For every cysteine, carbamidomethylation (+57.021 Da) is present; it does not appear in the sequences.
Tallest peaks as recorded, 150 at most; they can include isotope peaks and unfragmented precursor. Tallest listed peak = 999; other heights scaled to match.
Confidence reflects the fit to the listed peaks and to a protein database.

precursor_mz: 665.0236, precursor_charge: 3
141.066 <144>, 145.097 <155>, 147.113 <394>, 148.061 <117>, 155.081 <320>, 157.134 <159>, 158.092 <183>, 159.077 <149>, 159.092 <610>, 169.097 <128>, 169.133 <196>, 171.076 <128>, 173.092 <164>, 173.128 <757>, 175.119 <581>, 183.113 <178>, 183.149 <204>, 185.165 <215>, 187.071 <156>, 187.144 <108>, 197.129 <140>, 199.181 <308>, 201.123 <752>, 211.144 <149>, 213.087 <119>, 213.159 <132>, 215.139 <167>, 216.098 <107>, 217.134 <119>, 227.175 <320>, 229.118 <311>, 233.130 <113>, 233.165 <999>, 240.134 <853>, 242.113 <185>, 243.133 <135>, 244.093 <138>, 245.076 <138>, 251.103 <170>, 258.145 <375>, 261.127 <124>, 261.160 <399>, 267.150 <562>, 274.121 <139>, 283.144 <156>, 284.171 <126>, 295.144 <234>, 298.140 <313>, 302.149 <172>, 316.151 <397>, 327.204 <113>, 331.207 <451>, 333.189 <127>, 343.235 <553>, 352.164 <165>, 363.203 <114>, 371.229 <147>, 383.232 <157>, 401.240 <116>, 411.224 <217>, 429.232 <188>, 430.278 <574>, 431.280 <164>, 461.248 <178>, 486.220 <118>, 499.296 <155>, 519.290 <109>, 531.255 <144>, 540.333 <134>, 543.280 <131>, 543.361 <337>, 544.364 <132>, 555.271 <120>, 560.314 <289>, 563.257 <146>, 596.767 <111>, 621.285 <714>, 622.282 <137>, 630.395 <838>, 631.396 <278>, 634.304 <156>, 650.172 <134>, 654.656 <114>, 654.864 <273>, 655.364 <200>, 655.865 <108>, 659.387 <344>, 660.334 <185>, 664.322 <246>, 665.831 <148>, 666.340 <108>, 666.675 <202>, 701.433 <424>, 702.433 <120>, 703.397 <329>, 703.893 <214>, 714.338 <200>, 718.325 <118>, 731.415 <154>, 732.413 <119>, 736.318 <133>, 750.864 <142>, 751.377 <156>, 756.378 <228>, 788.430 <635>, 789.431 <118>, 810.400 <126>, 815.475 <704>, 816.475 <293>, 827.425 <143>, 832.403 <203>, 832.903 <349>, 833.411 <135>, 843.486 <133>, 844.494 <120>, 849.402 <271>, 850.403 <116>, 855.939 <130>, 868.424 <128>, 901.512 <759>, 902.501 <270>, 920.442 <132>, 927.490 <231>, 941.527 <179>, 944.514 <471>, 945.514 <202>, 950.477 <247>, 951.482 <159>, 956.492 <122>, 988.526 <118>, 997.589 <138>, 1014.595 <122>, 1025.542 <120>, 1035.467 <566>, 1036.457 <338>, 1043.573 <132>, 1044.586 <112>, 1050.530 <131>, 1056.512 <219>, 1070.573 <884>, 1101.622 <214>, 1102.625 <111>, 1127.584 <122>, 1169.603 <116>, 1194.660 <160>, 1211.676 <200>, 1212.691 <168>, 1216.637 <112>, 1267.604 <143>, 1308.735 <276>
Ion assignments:
175.119  y1 +R
331.207  y3 +GV
430.278  y4 +V
543.361  y5 +L
630.395  y6 +S
701.433  y7 +A
815.475  y8 +N
944.514  y9 +E
1043.573  y10 +V
1211.676  y12 +PA
1308.735  y13 +P
654.864  y13(2+)
703.397  y14(2+) +P
159.077  b2 +GT
258.145  b3 +V
371.229  b4 +L
531.255  b5 +C
950.477  b10
158.092  y1-NH3
927.490  y9-NH3
1194.660  y12-NH3
141.066  b2-H2O
240.134  b3-H2O
343.235  a4
363.203  int PPPA
431.280  y4 isotope
544.364  y5 isotope
631.396  y6 isotope
655.364  y13(2+) isotope
655.865  y13(2+) 2nd isotope
702.433  y7 isotope
703.893  y14(2+) isotope
816.475  y8 isotope
945.514  y9 isotope
951.482  b10 isotope
Peptide matches:
1. GTVLCGPPPAVENASLVGVR (confidence 0.99)
Molecular formula: C86H145N25O27S | Precursor error: +1.4 ppm | Bond coverage: 16 of 19 | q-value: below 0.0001 | Organism: Mus musculus | Residues the ladder does not order: G1-T2, P9-A10, G18-V19
Another precursor seems to contribute: IDSILEVVQTGR/2 at m/z 665.37, with b2 229.118, b3 316.151, y3 333.189, b4 429.232, y4 461.248, y5 560.314, y6 659.387, y7 788.430, y8 901.512, y9 1014.595, y10 1101.622

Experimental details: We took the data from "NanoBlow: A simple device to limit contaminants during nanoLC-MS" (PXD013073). The specimen is from Mus musculus. For digestion, trypsin was used. The spectra come from Q Exactive, and fragmentation was by HCD.